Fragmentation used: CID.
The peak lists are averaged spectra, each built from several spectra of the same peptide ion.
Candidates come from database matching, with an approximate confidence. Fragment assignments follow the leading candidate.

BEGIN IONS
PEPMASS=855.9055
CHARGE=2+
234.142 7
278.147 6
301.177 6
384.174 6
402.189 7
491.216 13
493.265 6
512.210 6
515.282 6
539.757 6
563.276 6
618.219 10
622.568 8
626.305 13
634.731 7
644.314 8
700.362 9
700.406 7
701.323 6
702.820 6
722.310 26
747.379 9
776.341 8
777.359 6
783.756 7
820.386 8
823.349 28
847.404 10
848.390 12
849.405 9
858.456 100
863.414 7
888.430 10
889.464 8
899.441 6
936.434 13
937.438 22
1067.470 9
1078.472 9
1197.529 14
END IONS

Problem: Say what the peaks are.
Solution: 234.142 y2 +SK, 491.216 y4 +PC(cam), 722.310 y7 +SGS, 823.349 y8 +T, 936.434 y9 +L, 1067.470 y10 +M, 402.189 b4, 515.282 b5 +L, 644.314 b6 +E, 888.430 b8 +ML, 384.174 b4-H2O, 626.305 b6-H2O, 847.404 prec-NH3++

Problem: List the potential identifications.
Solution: LSNSLEMLTSGSPC(cam)SK
Match probability: 99%

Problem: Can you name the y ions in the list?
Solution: y2, y4, y7, y8, y9 and y10.

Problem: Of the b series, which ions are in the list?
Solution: b4, b5, b6 and b8.